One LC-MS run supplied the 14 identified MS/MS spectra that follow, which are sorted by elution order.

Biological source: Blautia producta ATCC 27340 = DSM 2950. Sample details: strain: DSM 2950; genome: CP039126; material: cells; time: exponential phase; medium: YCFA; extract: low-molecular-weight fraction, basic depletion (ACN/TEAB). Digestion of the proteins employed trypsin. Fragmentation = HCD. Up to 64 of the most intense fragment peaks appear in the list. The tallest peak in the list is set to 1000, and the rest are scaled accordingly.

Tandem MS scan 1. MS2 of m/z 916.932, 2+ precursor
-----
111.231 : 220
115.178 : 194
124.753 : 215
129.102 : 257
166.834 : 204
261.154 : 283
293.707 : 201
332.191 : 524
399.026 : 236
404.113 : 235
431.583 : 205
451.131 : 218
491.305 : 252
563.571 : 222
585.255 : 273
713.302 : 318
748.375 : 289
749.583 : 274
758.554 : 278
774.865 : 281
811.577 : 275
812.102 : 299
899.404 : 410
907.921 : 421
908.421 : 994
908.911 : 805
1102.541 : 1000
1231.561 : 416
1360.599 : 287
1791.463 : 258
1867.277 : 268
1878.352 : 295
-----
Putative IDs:
  QTDKEEPAADTSEVANK | probable
Theoretical neutral mass: 1831.8436 Da
Bonds covered: 7 of 16
Protein: Substrate-binding domain-containing protein (GXM18_24940, A0ABX6JE27)
Residues the ladder does not order: Q1-K4, P7-A8, A9-D10, T11-V14, N16-K17
Identified fragments: 129.102 is y1-H2O+, 261.154 is y2+, 332.191 is y3+, 585.255 is b5-NH3+, 713.302 is b6-H2O+, 748.375 is y7+, 899.404 is b8+, 907.921 is prec-H2O++, 908.421 is prec-NH3++, 1102.541 is y11+, 1231.561 is y12+, 1360.599 is y13+

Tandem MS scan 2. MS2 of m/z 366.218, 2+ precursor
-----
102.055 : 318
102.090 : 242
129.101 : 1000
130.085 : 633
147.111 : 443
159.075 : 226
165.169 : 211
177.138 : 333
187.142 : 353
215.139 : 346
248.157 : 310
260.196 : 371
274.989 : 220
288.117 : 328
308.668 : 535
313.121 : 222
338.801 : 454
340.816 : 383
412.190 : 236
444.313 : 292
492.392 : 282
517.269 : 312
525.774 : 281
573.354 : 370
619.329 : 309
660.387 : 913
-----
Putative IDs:
  ASEAILK | secure
Theoretical neutral mass: 730.4225 Da
Bonds covered: 5 of 6
Protein: Threonine synthase (GXM18_05230, A0ABX6J4B1)
Residues the ladder does not order: A4-I5
Identified fragments: 102.055 is imm(E), 129.101 is y1-H2O+, 130.085 is y1-NH3+, 147.111 is y1+, 159.075 is b2+, 260.196 is y2+, 288.117 is b3+, 444.313 is y4+, 573.354 is y5+, 660.387 is y6+

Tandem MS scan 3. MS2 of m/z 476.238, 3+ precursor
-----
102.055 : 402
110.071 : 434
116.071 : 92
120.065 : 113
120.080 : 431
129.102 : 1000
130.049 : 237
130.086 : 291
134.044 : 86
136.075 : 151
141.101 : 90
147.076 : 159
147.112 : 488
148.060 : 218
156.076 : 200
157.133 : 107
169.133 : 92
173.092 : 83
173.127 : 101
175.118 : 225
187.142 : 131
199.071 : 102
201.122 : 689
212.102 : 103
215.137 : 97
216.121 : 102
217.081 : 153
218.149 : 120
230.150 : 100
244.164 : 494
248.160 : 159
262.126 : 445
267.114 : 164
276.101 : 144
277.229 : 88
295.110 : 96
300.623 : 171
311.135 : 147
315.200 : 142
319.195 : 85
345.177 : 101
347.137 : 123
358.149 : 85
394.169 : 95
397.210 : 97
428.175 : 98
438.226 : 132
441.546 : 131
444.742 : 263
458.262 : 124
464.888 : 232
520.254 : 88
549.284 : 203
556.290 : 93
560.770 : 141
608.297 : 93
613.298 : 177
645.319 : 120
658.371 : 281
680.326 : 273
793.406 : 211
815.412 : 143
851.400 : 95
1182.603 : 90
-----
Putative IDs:
  NPADVHIMTETAK | secure
Theoretical neutral mass: 1425.6922 Da
Bonds covered: 7 of 12
Protein: Meso-diaminopimelate D-dehydrogenase (GXM18_22915, A0ABX6JD17)
Residues the ladder does not order: N1-P2, A3-H6, T9-E10
Identified fragments: 102.055 is imm(E), 110.071 is imm(H), 129.102 is y1-H2O+, 130.086 is y1-NH3+, 147.112 is y1+, 201.122 is y2-NH3+, 212.102 is b2+, 218.149 is y2+, 319.195 is y3+, 397.210 is y7++, 549.284 is y5+, 608.297 is y11++, 680.326 is y6+, 793.406 is y7+

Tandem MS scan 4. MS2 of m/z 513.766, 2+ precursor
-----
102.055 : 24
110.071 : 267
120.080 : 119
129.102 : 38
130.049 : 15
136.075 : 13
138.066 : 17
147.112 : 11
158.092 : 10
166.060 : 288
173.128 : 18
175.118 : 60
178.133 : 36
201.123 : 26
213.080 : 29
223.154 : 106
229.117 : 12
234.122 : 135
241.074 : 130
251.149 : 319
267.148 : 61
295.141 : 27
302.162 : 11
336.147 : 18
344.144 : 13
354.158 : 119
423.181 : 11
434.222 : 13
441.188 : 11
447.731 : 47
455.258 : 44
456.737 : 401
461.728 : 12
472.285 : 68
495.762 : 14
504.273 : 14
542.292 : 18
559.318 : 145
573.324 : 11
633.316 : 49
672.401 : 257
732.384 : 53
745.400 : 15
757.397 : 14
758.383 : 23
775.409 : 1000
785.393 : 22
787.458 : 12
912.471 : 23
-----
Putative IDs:
  FFVAQTEGK | probable
Theoretical neutral mass: 1025.5182 Da
Bonds covered: 4 of 8
Protein: GNAT family N-acetyltransferase (GXM18_11345, A0ABX6J7H6)
Residues the ladder does not order: A4-Q5, T6-G8
Identified fragments: 102.055 is imm(E), 120.080 is imm(F), 129.102 is y1-H2O+, 147.112 is y1+, 267.148 is a2+, 295.141 is b2+, 434.222 is y4+, 633.316 is y6+, 732.384 is y7+

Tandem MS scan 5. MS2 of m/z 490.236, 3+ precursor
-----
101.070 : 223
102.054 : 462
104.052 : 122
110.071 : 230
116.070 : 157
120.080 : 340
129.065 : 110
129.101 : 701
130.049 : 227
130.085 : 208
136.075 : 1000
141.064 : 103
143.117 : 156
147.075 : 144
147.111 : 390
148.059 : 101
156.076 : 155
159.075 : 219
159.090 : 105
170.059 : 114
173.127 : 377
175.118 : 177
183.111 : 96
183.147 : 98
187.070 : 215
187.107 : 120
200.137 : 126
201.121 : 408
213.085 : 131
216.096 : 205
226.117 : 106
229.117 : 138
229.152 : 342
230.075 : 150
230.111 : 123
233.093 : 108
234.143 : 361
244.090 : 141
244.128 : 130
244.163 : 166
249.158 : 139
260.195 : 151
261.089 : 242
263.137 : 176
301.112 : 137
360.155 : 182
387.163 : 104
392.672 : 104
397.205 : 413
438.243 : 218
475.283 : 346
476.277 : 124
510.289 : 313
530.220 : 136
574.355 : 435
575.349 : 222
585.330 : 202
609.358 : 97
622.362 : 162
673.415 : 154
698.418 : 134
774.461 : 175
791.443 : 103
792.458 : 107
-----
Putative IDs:
  MEVAEGDQVIYSK | secure
Theoretical neutral mass: 1467.6915 Da
Bonds covered: 7 of 12
Protein: Co-chaperonin GroES (groES, A0ABX6JC23)
Residues the ladder does not order: M1-E2, A4-Q8
Identified fragments: 101.070 is imm(Q), 102.054 is imm(E), 104.052 is imm(M), 129.101 is y1-H2O+, 130.085 is y1-NH3+, 136.075 is imm(Y), 147.111 is y1+, 233.093 is a2+, 234.143 is y2+, 261.089 is b2+, 301.112 is int. GDQ, 360.155 is b3+, 397.205 is y3+, 510.289 is y4+, 609.358 is y5+

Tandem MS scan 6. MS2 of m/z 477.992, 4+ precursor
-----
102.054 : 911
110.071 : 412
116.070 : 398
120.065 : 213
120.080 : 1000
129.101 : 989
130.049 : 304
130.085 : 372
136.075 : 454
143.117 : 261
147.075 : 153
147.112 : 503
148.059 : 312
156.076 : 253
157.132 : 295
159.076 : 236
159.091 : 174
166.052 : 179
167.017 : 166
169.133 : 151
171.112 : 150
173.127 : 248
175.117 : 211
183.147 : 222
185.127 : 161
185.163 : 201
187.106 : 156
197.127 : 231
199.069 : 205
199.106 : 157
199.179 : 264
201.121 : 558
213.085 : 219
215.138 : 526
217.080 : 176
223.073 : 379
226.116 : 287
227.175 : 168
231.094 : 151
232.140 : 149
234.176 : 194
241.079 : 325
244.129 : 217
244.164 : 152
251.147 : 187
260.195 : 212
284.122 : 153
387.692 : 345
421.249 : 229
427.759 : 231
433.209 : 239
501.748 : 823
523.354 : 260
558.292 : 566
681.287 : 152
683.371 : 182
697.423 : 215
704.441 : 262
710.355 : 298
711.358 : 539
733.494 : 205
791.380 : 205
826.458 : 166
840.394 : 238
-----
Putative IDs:
  M[+15.9949]KFEELLLDREQEGR | probable
Theoretical neutral mass: 1907.9411 Da
Bonds covered: 6 of 14
Protein: Rpn family recombination-promoting nuclease/putative transposase (GXM18_22530, A0ABX6JCY8)
Residues the ladder does not order: M1-E5, L8-D9, R10-E13
Identified fragments: 102.054 is imm(E), 120.080 is imm(F), 175.117 is y1+, 232.140 is y2+, 387.692 is y6++, 501.748 is y8++, 558.292 is y9++, 681.287 is b5+

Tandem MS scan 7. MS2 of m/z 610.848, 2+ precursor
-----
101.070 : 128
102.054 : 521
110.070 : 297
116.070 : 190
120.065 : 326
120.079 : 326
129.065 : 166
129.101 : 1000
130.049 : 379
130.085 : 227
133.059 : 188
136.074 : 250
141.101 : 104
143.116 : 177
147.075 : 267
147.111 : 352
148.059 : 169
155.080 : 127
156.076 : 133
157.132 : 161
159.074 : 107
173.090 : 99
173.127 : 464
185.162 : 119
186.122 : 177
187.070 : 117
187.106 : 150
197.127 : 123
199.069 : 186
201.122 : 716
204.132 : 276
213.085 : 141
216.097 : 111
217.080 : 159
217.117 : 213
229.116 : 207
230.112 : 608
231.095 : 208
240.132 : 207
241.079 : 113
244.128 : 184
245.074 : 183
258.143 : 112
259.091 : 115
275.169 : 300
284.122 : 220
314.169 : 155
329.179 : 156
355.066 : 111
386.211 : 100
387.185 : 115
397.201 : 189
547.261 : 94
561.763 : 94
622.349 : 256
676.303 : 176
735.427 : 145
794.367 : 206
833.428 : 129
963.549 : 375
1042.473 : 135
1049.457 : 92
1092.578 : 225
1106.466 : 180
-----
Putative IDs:
  KEEVLSFIAGK | secure
Theoretical neutral mass: 1219.6812 Da
Bonds covered: 9 of 10
Protein: Carbohydrate kinase (GXM18_10585, A0ABX6J9F6)
Residues the ladder does not order: S6-F7
Identified fragments: 102.054 is imm(E), 120.079 is imm(F), 129.101 is y1-H2O+, 130.085 is y1-NH3+, 147.111 is y1+, 186.122 is y2-H2O+, 187.106 is y2-NH3+, 204.132 is y2+, 240.132 is b2-H2O+, 258.143 is b2+, 275.169 is y3+, 387.185 is b3+, 622.349 is y6+, 735.427 is y7+, 833.428 is b7+, 963.549 is y9+, 1092.578 is y10+

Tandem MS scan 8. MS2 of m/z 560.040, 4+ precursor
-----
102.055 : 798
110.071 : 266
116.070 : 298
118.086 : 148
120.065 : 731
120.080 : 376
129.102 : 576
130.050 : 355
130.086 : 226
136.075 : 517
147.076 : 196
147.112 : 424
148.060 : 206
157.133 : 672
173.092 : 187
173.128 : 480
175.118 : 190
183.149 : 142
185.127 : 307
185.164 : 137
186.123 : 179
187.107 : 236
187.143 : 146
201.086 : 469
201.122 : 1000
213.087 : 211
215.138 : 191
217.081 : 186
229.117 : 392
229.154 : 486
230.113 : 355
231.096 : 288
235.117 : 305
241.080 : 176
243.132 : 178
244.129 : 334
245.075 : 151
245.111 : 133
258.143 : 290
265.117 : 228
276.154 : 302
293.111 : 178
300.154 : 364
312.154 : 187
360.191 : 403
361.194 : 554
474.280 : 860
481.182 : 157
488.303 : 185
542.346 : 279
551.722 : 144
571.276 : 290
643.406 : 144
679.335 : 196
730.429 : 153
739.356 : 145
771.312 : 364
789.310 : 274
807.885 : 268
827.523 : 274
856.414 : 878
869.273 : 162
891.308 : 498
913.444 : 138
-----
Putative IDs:
  LAEVLPHMDEEDKEILVEK | probable
Theoretical neutral mass: 2236.1297 Da
Bonds covered: 8 of 18
Protein: Uncharacterized protein (GXM18_24115, A0ABX6JHP4)
Residues the ladder does not order: L1-A2, E3-L5, M8-K13, E14-I15, L16-V17
Identified fragments: 102.055 is imm(E), 110.071 is imm(H), 129.102 is y1-H2O+, 130.086 is y1-NH3+, 147.112 is y1+, 157.133 is a2+, 185.127 is b2+, 258.143 is y2-H2O+, 276.154 is y2+, 300.154 is int. AEV, 481.182 is int. PHMD, 488.303 is y4+, 571.276 is y14+++, 730.429 is y6+, 739.356 is y12++, 807.885 is y13++, 856.414 is y14++

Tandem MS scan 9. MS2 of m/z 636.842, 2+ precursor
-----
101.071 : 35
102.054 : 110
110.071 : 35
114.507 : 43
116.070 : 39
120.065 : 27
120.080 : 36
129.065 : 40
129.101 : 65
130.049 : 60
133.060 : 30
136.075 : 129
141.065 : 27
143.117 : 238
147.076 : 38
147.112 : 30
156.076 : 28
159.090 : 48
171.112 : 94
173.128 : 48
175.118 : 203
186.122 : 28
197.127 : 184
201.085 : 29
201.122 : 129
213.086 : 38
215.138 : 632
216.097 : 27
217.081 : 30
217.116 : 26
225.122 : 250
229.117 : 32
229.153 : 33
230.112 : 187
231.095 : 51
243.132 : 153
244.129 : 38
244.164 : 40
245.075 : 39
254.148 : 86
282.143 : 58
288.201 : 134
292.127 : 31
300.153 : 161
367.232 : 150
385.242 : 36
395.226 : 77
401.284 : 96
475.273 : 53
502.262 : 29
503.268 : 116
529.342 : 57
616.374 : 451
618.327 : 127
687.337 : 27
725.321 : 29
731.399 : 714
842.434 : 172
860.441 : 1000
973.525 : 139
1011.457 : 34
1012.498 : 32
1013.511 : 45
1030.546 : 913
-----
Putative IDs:
  ELGLEDSQIIR | secure
Theoretical neutral mass: 1271.6721 Da
Bonds covered: 9 of 10
Protein: BMP family ABC transporter substrate-binding protein (GXM18_20795, A0ABX6JFV7)
Residues the ladder does not order: E1-L2
Identified fragments: 101.071 is imm(Q), 102.054 is a1+, 143.117 is int. LG-CO, 171.112 is int. LG, 175.118 is y1+, 215.138 is a2+, 216.097 is int. SQ, 217.081 is int. ED-CO, 225.122 is b2-H2O+, 243.132 is b2+, 245.075 is int. ED, 282.143 is b3-H2O+, 288.201 is y2+, 300.153 is b3+, 395.226 is b4-H2O+, 401.284 is y3+, 529.342 is y4+, 616.374 is y5+, 731.399 is y6+, 842.434 is y7-H2O+, 860.441 is y7+, 973.525 is y8+, 1013.511 is y9-NH3+, 1030.546 is y9+

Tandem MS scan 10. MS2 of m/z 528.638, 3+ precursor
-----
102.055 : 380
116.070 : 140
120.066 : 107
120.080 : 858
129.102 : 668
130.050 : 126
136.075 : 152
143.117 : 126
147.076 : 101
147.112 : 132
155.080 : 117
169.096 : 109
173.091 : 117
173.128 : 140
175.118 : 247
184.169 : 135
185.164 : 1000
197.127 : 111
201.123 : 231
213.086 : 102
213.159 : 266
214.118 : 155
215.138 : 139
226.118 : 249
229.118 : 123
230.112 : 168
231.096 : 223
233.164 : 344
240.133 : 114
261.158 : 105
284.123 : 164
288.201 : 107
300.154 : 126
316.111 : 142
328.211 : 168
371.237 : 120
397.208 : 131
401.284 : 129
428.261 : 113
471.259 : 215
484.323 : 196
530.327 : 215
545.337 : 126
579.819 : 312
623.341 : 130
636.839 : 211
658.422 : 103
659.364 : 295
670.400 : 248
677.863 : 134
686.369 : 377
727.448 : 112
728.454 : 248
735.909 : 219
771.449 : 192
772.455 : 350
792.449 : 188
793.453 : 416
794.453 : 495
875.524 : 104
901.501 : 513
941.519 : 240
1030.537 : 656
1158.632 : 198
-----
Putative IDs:
  IVVNKEELEELLR | secure
Theoretical neutral mass: 1582.8930 Da
Bonds covered: 12 of 12
Protein: ATPase (GXM18_01960, A0ABX6J2R2)
Residues the ladder does not order: none
Identified fragments: 102.055 is imm(E), 175.118 is y1+, 185.164 is a2+, 213.159 is b2+, 288.201 is y2+, 401.284 is y3+, 530.327 is y4+, 579.819 is y9++, 636.839 is y10++, 659.364 is y5+, 677.863 is y11-NH3++, 686.369 is y11++, 735.909 is y12++, 772.455 is y6+, 792.449 is prec++, 901.501 is y7+, 1030.537 is y8+, 1158.632 is y9+

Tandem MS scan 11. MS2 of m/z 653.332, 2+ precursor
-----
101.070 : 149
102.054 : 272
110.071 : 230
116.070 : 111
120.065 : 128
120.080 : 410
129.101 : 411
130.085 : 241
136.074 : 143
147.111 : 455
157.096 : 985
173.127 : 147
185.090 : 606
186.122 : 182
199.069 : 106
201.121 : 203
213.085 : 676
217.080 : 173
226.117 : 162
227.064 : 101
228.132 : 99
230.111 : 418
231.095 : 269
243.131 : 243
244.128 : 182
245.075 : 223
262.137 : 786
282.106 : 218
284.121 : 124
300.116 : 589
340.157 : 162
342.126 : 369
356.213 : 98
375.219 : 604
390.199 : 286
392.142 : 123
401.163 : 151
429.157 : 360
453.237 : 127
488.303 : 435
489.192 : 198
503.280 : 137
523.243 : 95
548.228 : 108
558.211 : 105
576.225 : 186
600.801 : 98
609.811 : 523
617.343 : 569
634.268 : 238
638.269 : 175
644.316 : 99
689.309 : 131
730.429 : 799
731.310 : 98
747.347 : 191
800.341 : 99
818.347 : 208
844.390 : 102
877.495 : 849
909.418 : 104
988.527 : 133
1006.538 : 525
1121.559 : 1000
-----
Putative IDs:
  SPDEFLEIIDK | secure
Theoretical neutral mass: 1304.6500 Da
Bonds covered: 10 of 10
Protein: PTS transporter subunit EIIA (GXM18_13175, A0ABX6JC24)
Residues the ladder does not order: none
Identified fragments: 102.054 is imm(E), 120.080 is imm(F), 129.101 is y1-H2O+, 130.085 is y1-NH3+, 147.111 is y1+, 157.096 is a2+, 185.090 is b2+, 213.085 is int. PD, 217.080 is int. DE-CO, 227.064 is int. DE-H2O, 243.131 is int. LE, 244.128 is y2-H2O+, 245.075 is int. DE, 262.137 is y2+, 282.106 is b3-H2O+, 300.116 is b3+, 342.126 is int. PDE, 356.213 is int. LEI, 375.219 is y3+, 390.199 is int. EFL, 392.142 is int. DEF, 401.163 is a4+, 429.157 is b4+, 488.303 is y4+, 489.192 is int. PDEF, 503.280 is int. FLEI, 548.228 is a5+, 558.211 is b5-H2O+, 576.225 is b5+, 600.801 is y10-H2O++, 609.811 is y10++, 617.343 is y5+, 644.316 is prec-H2O++, 689.309 is b6+, 730.429 is y6+, 800.341 is b7-H2O+, 818.347 is b7+, 877.495 is y7+, 988.527 is y8-H2O+, 1006.538 is y8+, 1121.559 is y9+

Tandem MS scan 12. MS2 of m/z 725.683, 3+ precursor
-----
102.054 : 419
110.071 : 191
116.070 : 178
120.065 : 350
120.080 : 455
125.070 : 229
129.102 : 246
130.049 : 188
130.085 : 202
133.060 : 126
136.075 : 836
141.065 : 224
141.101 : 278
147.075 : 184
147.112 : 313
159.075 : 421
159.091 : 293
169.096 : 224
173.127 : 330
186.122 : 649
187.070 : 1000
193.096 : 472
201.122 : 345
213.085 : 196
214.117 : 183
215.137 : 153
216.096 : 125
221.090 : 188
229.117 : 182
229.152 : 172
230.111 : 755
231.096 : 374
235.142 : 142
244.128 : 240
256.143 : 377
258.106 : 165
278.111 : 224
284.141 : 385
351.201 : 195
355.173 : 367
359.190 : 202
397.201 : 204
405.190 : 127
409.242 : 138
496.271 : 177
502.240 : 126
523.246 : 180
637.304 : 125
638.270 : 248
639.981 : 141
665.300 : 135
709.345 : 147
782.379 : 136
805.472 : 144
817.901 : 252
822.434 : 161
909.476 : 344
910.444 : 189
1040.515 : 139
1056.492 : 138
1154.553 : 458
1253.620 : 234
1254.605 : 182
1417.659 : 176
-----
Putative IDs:
  GEAPWAFYVNMSHLYYVK | secure
Theoretical neutral mass: 2174.0295 Da
Bonds covered: 11 of 17
Protein: ABC transporter substrate-binding protein (GXM18_23320, A0ABX6JDH6)
Residues the ladder does not order: G1-E2, P4-W5, F7-Y8, H13-Y15, Y16-V17
Identified fragments: 102.054 is imm(E), 110.071 is imm(H), 120.080 is imm(F), 129.102 is y1-H2O+, 130.085 is y1-NH3+, 136.075 is imm(Y), 147.112 is y1+, 159.075 is a2+, 159.091 is imm(W), 187.070 is b2+, 229.152 is y2-NH3+, 230.111 is a3+, 258.106 is b3+, 355.173 is int. APW, 405.190 is int. WAF, 409.242 is y3+, 502.240 is int. PWAF, 639.981 is y15+++, 665.300 is int. PWAFY, 782.379 is y12++, 817.901 is y13++, 822.434 is y6+, 909.476 is y7+, 1040.515 is y8+, 1154.553 is y9+, 1253.620 is y10+

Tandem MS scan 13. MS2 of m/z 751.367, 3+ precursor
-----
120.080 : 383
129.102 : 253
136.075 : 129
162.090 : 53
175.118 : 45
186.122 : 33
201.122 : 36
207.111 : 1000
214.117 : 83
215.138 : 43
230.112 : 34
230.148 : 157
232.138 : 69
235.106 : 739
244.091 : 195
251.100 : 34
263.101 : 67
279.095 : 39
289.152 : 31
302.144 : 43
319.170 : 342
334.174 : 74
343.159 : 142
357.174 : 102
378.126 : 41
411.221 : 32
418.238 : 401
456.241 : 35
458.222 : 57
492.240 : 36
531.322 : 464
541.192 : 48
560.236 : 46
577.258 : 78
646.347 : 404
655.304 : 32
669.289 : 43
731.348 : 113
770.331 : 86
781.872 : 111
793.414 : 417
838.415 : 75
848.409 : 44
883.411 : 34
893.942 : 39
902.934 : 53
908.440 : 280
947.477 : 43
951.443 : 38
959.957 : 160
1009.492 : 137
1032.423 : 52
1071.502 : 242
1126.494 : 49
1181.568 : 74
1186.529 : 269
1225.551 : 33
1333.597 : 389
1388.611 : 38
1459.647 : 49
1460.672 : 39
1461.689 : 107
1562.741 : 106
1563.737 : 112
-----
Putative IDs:
  SFVNEITKFDYDFDLVSGR | secure
Theoretical neutral mass: 2251.0797 Da
Bonds covered: 17 of 18
Protein: HPr family phosphocarrier protein (GXM18_20570, A0ABX6JC16)
Residues the ladder does not order: S1-F2
Identified fragments: 120.080 is imm(F), 136.075 is imm(Y), 175.118 is y1+, 186.122 is int. VN-CO, 207.111 is a2+, 214.117 is int. VN, 215.138 is int. IT, 230.148 is int. TK, 232.138 is y2+, 235.106 is b2+, 244.091 is int. NE, 251.100 is int. DY-CO, 263.101 is int. FD, 279.095 is int. DY, 302.144 is y3-NH3+, 319.170 is y3+, 334.174 is b3+, 343.159 is int. VNE, 357.174 is int. NEI, 378.126 is int. DFD, 418.238 is y4+, 456.241 is int. VNEI, 458.222 is int. NEIT, 492.240 is int. TKFD, 531.322 is y5+, 541.192 is int. FDYD, 560.236 is b5-NH3+, 577.258 is b5+, 646.347 is y6+, 731.348 is y12++, 781.872 is y13++, 793.414 is y7+, 838.415 is y14++, 902.934 is y15++, 908.440 is y8+, 951.443 is y16-NH3++, 959.957 is y16++, 1009.492 is y17++, 1071.502 is y9+, 1181.568 is b10+, 1186.529 is y10+, 1333.597 is y11+, 1461.689 is y12+, 1562.741 is y13+, 1563.737 is y13+ iso1

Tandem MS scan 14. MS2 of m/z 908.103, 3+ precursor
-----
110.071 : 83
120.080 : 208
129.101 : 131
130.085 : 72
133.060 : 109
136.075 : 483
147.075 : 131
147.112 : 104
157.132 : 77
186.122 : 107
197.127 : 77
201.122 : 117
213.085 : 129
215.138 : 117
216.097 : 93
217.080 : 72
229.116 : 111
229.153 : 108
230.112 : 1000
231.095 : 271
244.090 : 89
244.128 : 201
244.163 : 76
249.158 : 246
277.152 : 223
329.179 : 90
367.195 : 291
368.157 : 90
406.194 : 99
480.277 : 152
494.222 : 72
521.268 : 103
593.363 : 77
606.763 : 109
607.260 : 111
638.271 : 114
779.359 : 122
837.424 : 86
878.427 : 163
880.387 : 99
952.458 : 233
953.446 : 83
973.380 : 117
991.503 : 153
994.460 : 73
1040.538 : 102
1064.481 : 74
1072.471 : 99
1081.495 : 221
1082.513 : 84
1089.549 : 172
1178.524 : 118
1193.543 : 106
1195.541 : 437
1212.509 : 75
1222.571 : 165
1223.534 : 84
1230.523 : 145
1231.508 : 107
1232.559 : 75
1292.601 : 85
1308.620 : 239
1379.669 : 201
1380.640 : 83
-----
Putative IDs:
  YLEMTDGYVTGIALNEDDEIIGYK | probable
Theoretical neutral mass: 2721.2731 Da
Bonds covered: 14 of 23
Protein: NIF system FeS cluster assembly NifU N-terminal domain-containing protein (GXM18_28790, A0ABX6JK37)
Residues the ladder does not order: Y1-L2, M4-Y8, V9-G11, D18-E19, G22-Y23
Identified fragments: 129.101 is y1-H2O+, 130.085 is y1-NH3+, 136.075 is imm(Y), 147.075 is y2-NH3++, 147.112 is y1+, 249.158 is a2+, 277.152 is b2+, 367.195 is y3+, 406.194 is b3+, 480.277 is y4+, 593.363 is y5+, 837.424 is y7+, 952.458 is y8+, 973.380 is b8+, 1064.481 is y9-NH3+, 1081.495 is y9+, 1195.541 is y10+, 1212.509 is b11-H2O+, 1230.523 is b11+, 1308.620 is y11+, 1379.669 is y12+